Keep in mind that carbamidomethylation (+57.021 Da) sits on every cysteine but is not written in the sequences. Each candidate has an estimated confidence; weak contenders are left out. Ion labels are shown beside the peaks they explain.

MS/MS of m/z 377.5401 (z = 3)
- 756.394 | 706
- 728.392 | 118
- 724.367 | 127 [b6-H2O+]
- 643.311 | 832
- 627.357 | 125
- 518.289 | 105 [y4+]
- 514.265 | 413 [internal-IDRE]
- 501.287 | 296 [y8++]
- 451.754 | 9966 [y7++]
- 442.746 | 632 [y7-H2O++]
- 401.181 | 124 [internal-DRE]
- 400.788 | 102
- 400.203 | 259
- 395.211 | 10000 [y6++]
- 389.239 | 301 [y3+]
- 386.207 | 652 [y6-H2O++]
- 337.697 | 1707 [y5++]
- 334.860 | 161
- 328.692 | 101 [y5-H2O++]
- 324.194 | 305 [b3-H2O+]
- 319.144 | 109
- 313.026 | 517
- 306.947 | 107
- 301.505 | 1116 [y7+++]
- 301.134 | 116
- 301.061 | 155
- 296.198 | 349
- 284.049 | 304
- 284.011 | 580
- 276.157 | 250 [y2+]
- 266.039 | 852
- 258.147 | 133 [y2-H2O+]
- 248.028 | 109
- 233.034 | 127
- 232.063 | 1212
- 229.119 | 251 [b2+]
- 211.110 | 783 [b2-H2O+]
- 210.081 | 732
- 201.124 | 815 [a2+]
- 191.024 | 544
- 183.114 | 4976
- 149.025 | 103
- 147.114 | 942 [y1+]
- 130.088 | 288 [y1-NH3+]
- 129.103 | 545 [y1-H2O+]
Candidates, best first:
  EVIDRELEK	fairly confident, 90%
Chemical formula: C48H83N13O18
Explained intensity: 69%
Bonds covered: 8 of 8
Protein: Procollagen galactosyltransferase 2 (COLGALT2, Q8IYK4)
Residues: 423-431
Precursor neutral mass: 1129.598 Da

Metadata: Sample species: Homo sapiens. The protease used was trypsin. The peptide ions were fragmented by HCD.